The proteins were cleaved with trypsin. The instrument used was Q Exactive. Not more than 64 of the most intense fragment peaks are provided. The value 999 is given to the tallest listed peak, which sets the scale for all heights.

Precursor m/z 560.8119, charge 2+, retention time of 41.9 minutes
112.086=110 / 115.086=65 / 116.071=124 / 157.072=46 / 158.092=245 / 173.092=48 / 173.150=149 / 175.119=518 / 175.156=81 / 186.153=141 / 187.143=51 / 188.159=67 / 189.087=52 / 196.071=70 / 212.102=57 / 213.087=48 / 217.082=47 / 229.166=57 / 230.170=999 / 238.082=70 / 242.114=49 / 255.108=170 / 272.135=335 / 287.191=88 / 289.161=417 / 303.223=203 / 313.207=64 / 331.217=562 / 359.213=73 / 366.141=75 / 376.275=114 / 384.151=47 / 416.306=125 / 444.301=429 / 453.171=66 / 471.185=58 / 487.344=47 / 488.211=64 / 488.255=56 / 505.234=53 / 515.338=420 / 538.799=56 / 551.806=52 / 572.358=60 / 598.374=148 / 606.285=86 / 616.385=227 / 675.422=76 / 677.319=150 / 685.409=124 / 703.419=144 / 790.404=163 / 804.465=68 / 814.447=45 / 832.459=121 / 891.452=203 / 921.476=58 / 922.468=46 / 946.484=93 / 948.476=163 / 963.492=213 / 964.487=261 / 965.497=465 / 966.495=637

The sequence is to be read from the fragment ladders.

Precursor m/z 560.8119 at 2+ works out to 1119.609 Da neutral mass.

y series | from C-terminus | start H2O + H+ (19.018):
y1 175.119: +156.101 = R
y2 289.161: +114.042 = N
y4 505.234: +216.073 = a gap that fits D + T, or E + S (order open)
y5 606.285: +101.051 = T
y6 677.319: +71.034 = A
y7 790.404: +113.085 = L/I
Difference between MH+ and the last y ion: 330.21 = T with the terminal +229.16

b series (read from the N-terminus; start 1.007, a proton):
b1 331.217: +330.210 = T with the terminal +229.16
b2 444.301: +113.084 = L/I
b3 515.338: +71.037 = A
b4 616.385: +101.047 = T
b5 703.419: +87.034 = S
b6 832.459: +129.040 = a gap consistent with E
Gap from the last b ion to MH+ - H2O: 270.15 = a gap that fits N + R (order open)

Combined: (tmt)-TLATS[129.040]NR. These steps give only the mass of each gap. L = Leu or Ile.

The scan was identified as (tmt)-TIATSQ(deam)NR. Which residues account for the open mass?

Q(deam) weighs 129.043, for the gap of 129.040.
Whole peptide: calculated 1119.609 Da, measured 1119.609.

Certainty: 0.99
Annotated peaks:
175.119  y1 +R
289.161  y2 +N
505.234  y4 +SQ(deam)
606.285  y5 +T
677.319  y6 +A
790.404  y7 +I
331.217  b1 +(tmt)-T
444.301  b2 +I
515.338  b3 +A
616.385  b4 +T
703.419  b5 +S
832.459  b6 +Q(deam)
158.092  y1-NH3
272.135  y2-NH3
488.211  y4-NH3
598.374  b4-H2O
685.409  b5-H2O
814.447  b6-H2O
303.223  a1
416.306  a2
487.344  a3
675.422  a5
804.465  a6
551.806  p-H2O++
173.092  int AT
189.087  int TS
217.082  int SQ(deam)
112.086  imm R-NH3
230.170  intact tag